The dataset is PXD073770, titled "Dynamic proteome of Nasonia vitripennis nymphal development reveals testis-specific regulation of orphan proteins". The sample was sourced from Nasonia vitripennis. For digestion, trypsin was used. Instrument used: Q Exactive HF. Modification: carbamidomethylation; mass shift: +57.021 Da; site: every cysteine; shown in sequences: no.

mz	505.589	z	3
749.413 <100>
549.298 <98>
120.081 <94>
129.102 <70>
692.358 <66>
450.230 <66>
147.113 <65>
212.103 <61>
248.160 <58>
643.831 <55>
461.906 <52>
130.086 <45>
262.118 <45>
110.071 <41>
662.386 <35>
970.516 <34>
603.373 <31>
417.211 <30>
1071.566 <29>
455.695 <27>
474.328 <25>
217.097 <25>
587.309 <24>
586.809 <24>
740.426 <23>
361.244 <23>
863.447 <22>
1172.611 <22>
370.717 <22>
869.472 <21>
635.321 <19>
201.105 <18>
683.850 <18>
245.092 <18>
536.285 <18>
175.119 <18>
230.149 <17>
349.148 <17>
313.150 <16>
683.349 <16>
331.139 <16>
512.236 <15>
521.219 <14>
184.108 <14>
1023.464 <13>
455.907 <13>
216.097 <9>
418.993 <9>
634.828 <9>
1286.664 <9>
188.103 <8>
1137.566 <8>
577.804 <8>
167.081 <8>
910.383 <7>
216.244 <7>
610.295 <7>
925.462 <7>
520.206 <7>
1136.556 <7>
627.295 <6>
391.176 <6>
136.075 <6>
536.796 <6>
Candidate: MPNTTTEHELLTK 0.99
Mods: none
Calculated mass: 1513.7446 Da
Bonds covered: 12 of 12
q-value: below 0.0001
Precursor neutral mass: 1513.745 Da
Order not shown by the fragments: none
Peak identities: imm. H (110.071) | y1-H2O (129.102) | y1-NH3 (130.086) | y1 (147.113) | internal PN-CO (184.108) | internal NT-CO (188.103) | a2 (201.105) | internal PN (212.103) | internal NT (216.097) | y2-H2O (230.149) | y2 (248.160) | internal PNT (313.150) | y3 (361.244) | y6(2+) (370.717) | y12(3+) (461.906) | y4 (474.328) | b9(2+) (521.219) | y9(2+) (536.285) | y10-H2O(2+) (577.804) | y10(2+) (586.809) | y10(2+) M+1 (587.309) | y5 (603.373) | y11-H2O(2+) (634.828) | y11-NH3(2+) (635.321) | y11(2+) (643.831) | y12-H2O(2+) (683.349) | y12-NH3(2+) (683.850) | y12(2+) (692.358) | y6 (740.426) | y7 (869.472) | y8 (970.516) | y9 (1071.566) | y10 (1172.611) | y11 (1286.664)
Probably mixed in: FNSLVTSSR, 2+, precursor 505.77. Ions: y1 (175.119) | b2 (262.118) | b3 (349.148) | y4 (450.230) | y5 (549.298) | y6 (662.386) | y7 (749.413)